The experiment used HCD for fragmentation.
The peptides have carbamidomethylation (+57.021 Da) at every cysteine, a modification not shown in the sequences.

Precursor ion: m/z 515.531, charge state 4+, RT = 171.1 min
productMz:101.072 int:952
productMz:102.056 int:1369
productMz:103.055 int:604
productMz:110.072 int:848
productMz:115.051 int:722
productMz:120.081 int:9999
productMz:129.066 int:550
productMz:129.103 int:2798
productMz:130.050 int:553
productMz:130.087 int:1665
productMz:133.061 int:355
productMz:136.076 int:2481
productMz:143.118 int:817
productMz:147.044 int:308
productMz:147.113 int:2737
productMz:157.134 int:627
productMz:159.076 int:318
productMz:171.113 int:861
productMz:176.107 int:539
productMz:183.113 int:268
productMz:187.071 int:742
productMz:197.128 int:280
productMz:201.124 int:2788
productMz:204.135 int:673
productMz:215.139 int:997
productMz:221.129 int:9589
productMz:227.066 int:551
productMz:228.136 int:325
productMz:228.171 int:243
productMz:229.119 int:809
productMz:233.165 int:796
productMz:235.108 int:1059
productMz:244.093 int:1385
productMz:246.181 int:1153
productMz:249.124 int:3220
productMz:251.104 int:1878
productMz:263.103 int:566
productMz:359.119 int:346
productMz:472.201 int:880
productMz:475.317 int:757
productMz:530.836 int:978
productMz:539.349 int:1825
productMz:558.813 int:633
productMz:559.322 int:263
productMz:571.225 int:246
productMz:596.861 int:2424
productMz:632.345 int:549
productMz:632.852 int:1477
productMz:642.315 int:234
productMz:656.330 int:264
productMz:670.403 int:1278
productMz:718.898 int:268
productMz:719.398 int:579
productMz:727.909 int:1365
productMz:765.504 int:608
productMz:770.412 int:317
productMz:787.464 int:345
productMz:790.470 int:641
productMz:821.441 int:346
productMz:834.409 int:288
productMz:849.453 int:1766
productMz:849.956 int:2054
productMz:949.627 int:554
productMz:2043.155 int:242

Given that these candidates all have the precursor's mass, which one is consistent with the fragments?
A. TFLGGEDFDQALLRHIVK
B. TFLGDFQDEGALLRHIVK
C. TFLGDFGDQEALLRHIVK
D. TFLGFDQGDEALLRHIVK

TFLGGEDFDQALLRHIVK, labeled A. How many b and y ions match? 11 for A, 7 for B, 7 for C and 7 for D.

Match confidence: 0.99
Labelled peaks:
imm Q	101.072
imm E	102.056
imm H	110.072
internal GG	115.051
imm F	120.081
y1-H2O	129.103
y1-NH3	130.087
internal LG-CO	143.118
y1	147.113
internal GE-CO	159.076
internal LG	171.113
internal GE	187.071
a2	221.129
internal LGG	228.136
y2-H2O	228.171
internal DF-CO	235.108
internal DQ	244.093
y2	246.181
b2	249.124
internal DF	263.103
internal GGED	359.119
y8 2+	475.317
y9-NH3 2+	530.836
y9 2+	539.349
y10 2+	596.861
y11 2+	670.403
y12-H2O 2+	718.898
y12-NH3 2+	719.398
y12 2+	727.909
y6	765.504
y15 2+	849.453
y15 2+ isotope	849.956
y8	949.627